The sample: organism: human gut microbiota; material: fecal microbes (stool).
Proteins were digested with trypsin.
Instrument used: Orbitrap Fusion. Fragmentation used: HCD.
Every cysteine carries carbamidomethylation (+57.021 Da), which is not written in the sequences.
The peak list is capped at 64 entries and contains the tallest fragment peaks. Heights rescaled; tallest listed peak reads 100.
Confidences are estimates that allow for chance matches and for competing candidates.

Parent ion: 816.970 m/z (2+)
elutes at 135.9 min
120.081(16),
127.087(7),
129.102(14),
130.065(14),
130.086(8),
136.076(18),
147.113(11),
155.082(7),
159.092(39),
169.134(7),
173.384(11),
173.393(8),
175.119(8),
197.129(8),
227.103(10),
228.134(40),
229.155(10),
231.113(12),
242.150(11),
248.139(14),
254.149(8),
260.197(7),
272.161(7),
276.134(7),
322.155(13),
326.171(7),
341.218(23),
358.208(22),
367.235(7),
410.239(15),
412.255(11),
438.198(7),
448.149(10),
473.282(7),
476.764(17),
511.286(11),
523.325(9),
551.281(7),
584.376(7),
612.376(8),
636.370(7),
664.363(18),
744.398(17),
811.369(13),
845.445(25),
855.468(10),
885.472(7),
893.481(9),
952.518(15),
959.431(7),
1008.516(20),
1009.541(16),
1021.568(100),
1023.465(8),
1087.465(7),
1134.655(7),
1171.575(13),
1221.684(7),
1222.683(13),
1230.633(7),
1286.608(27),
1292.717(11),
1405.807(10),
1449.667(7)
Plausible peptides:
- VQLASLPPAGDILPNK	very high, 99%
PTMs: none; Formula: C74H125N19O22; Explained intensity: 37%; Bond coverage: 8 of 15; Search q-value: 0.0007; Termini: one end was not made by the enzyme; Residues the ladder does not order: V1-Q2, P7-D11, P14-N15
What each peak is: 147.113 y1, 358.208 y3, 584.376 y5, 1021.568 y10, 511.286 y10++, 1134.655 y11, 1221.684 y12, 1292.717 y13, 1405.807 y14, 228.134 b2, 341.218 b3, 412.255 b4, 612.376 b6, 129.102 y1-H2O, 130.086 y1-NH3, 254.149 internal LAS-H2O, 272.161 internal LAS, 438.198 internal PPAGD, 551.281 internal PPAGDI